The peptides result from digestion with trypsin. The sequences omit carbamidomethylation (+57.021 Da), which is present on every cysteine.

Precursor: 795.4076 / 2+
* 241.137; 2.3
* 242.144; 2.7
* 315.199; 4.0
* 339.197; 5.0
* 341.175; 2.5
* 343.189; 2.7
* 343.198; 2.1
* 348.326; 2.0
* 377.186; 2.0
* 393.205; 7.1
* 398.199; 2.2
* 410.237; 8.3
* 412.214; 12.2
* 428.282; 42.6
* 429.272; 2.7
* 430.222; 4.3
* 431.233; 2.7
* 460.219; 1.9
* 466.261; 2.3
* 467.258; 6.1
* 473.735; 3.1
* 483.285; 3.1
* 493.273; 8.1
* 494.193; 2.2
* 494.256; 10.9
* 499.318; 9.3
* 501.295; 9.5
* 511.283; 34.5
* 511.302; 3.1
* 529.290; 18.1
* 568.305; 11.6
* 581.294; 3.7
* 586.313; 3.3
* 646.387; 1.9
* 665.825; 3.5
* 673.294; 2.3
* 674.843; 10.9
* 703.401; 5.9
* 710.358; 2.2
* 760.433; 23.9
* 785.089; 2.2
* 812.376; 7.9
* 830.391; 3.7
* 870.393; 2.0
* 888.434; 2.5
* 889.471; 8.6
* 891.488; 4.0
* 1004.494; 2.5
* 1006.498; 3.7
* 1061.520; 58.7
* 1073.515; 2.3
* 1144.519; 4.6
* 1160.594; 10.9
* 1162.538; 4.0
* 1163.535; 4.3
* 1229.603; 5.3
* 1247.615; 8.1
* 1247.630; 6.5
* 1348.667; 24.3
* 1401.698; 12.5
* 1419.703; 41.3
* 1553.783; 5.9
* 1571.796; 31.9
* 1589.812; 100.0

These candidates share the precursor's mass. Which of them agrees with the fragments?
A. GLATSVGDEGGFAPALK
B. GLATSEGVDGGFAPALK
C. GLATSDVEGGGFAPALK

A = GLATSVGDEGGFAPALK. Matched b and y ions: 20 for A, 15 for B and 15 for C.

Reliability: 99%
Fragment matches:
- b3, 242.144
- a4, 315.199
- b4, 343.198
- b5-H2O, 412.214
- y4, 428.282
- b5, 430.222
- y5, 499.318
- b6-H2O, 511.283
- b6, 529.290
- b7-H2O, 568.305
- b7, 586.313
- y6, 646.387
- y14-H2O++, 665.825
- y14++, 674.843
- y7, 703.401
- y15++, 710.358
- y8, 760.433
- b9-H2O, 812.376
- b9, 830.391
- y9, 889.471
- y10, 1004.494
- y11, 1061.520
- b13-H2O, 1144.519
- y12, 1160.594
- b13, 1162.538
- b13 iso1, 1163.535
- y13-H2O, 1229.603
- y13, 1247.630
- y14, 1348.667
- y15-H2O, 1401.698
- y15, 1419.703
- p, 1589.812